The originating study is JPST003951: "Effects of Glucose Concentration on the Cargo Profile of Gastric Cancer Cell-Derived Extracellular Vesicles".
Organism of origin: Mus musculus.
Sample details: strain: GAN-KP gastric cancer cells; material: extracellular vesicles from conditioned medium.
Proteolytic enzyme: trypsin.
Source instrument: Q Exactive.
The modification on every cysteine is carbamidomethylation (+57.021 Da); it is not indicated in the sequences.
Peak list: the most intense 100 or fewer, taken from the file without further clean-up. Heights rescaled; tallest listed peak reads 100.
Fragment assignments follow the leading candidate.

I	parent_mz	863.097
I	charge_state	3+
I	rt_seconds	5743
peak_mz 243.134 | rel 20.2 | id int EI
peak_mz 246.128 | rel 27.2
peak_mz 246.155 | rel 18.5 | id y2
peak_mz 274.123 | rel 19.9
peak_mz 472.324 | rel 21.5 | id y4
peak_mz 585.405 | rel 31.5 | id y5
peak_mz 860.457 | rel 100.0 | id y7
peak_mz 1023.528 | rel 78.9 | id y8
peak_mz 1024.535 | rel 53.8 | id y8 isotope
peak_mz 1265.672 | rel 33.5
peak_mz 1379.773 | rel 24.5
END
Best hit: EDYLVEAM[+15.9949]EILELYCDLLLAR, 0.90
Mods: oxidation on M8 | Share of listed intensity explained: 76% | Bonds covered: 5 of 20 | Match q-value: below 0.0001 | Protein: IST1 homolog (Ist1, Q9CX00) | Position in protein: 62-82 | Taxon: Mus musculus | Order taken from the database: E1-L13, C15-D16, A20-R21